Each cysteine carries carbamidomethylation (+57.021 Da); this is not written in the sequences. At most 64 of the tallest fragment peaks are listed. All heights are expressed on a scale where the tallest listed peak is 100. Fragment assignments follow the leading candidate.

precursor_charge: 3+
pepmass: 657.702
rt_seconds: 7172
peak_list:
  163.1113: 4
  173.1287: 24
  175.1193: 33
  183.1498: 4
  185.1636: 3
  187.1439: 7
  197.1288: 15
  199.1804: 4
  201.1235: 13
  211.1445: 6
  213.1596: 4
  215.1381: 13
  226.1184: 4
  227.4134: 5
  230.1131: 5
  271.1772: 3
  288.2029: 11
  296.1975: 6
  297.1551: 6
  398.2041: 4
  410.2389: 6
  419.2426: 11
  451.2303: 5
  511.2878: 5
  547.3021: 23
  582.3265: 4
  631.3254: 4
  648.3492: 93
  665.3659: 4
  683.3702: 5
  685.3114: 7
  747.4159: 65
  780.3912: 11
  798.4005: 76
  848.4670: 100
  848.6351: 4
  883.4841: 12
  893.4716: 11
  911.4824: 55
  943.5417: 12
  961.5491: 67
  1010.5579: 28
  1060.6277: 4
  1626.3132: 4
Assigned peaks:
- 173.13: internal TV-CO
- 175.12: y1
- 183.15: a2
- 185.16: internal LV-CO
- 187.14: internal LT-CO
- 197.13: internal LT-H2O
- 201.12: internal TV
- 211.14: b2
- 213.16: internal LV
- 215.14: internal LT
- 226.12: internal PAG
- 230.11: internal TQ
- 271.18: y2-NH3
- 288.20: y2
- 297.16: internal PAGA
- 398.20: internal PAGAT
- 410.24: b5
- 419.24: y3
- 511.29: b6
- 547.30: y4
- 582.33: b7
- 631.33: y5-NH3
- 648.35: y5
- 665.37: b8-H2O
- 683.37: b8
- 747.42: y6
- 780.39: b9-H2O
- 798.40: b9
- 848.47: y7
- 883.48: a10
- 893.47: b10-H2O
- 911.48: b10
- 943.54: y8-H2O
- 961.55: y8
- 1010.56: b11
- 1060.63: y9
Suggested sequence: LPAGATATDLVLTVTQMLR [99%]
Mods: none
Molecular formula: C86H151N23O27S
Intensity explained: 95%
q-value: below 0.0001
Taxon: Myxococcus xanthus
Measured neutral mass: 1970.084 Da
Order not shown by the fragments: L1-P2, A3-A5

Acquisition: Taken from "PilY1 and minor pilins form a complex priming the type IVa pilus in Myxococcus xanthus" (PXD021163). Sample: Myxococcus xanthus DK 1622. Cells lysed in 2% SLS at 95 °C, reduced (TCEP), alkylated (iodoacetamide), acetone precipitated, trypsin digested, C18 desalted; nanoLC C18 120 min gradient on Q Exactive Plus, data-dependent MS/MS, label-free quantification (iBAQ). Conditions of this sample: strain: DK1622 derivative. The digest was prepared with trypsin.